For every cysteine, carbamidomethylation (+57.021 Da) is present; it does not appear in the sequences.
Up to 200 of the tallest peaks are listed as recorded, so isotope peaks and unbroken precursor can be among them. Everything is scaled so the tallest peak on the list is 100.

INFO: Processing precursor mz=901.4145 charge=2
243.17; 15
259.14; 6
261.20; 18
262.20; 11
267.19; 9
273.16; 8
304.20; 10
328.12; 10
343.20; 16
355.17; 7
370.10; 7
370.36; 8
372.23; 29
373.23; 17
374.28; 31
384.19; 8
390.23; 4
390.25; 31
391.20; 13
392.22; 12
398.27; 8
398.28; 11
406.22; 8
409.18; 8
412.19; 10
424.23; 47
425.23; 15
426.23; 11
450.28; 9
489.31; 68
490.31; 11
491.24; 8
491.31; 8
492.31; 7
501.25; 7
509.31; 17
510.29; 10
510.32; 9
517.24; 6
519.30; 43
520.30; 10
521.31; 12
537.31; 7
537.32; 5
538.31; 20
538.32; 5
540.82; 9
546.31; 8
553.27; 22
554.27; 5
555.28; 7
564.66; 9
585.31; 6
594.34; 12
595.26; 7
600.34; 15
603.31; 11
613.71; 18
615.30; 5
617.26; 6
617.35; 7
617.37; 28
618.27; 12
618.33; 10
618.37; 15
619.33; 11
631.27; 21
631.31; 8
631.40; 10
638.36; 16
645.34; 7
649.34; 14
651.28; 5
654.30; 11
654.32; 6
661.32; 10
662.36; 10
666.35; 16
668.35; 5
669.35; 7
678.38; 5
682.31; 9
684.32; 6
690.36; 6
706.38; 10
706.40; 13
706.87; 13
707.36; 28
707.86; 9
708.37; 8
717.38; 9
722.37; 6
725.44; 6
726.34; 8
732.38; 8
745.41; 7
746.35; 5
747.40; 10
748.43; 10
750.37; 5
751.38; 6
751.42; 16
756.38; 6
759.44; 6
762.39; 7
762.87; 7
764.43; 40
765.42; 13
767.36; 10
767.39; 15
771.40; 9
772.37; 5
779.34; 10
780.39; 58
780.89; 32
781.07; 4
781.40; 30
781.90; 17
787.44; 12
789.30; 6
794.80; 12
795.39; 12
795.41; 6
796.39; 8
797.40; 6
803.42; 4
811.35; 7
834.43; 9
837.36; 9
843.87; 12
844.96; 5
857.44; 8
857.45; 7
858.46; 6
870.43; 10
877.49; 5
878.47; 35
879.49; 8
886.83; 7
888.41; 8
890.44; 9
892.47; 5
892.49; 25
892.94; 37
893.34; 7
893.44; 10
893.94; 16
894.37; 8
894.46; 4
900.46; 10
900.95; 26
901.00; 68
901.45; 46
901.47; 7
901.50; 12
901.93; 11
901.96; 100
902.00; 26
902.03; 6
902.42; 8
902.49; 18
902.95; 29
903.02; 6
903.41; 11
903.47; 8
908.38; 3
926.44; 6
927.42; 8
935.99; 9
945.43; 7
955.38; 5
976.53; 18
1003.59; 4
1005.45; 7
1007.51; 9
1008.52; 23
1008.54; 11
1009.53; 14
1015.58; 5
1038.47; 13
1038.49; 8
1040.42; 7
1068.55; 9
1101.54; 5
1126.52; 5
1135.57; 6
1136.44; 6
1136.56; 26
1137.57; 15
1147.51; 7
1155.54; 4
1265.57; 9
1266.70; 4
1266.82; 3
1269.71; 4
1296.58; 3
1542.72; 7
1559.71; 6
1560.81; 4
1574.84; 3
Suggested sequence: EIFFEEENFQDINK [99%]
Modifications: none | Chemical formula: C82H116N18O28 | Monoisotopic mass: 1800.8206 Da | Protein: Nitrogen permease regulator 3 (NPR3, P38742) | Measured neutral mass: 1800.814 Da
Fragment assignments: 489.31: y(4)+ | 780.39: y(12)++ | 519.30: b(4)-H2O+ | 764.43: y(6)+ | 878.47: y(7)+ | 390.25: b(3)+ | 374.28: y(3)+ | 372.23: b(3)-H2O+ | 617.37: y(5)+ | 1136.56: y(9)+ | 892.49: parent-H2O++ | 261.20: y(2)+ | 509.31: a(4)+ | 666.35: b(5)+ | 638.36: a(5)+ | 243.17: b(2)+ | 600.34: y(5)-NH3+ | 1137.57: y(9)+ M+1 | 767.39: a(6)+ | 765.42: y(6)+ M+1 | 1038.47: b(8)+ | 795.39: b(6)+ | 618.27: y(5)+ M+1 | 490.31: y(4)+ M+1 | 520.30: b(4)-H2O+ M+1 | 747.40: y(6)-NH3+ | 1007.51: y(8)+ | 1265.57: y(10)+ | 879.49: y(7)+ M+1 | 537.31: b(4)+ | 1542.72: y(12)-NH3+ | 1559.71: y(12)+ | 1560.81: y(12)+ M+1 | 1266.70: y(10)+ M+1 | 1296.58: b(10)-NH3+

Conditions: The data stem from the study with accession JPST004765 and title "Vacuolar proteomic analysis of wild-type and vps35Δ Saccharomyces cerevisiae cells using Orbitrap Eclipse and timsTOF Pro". The sample was sourced from Saccharomyces cerevisiae. Conditions of this sample: strain: BY4741; material: isolated vacuoles; genotype: vps35 deletion; time: stationary phase. Enzymatic digestion was performed using trypsin. Fragment masses are of low resolution, good to about 0.5 m/z.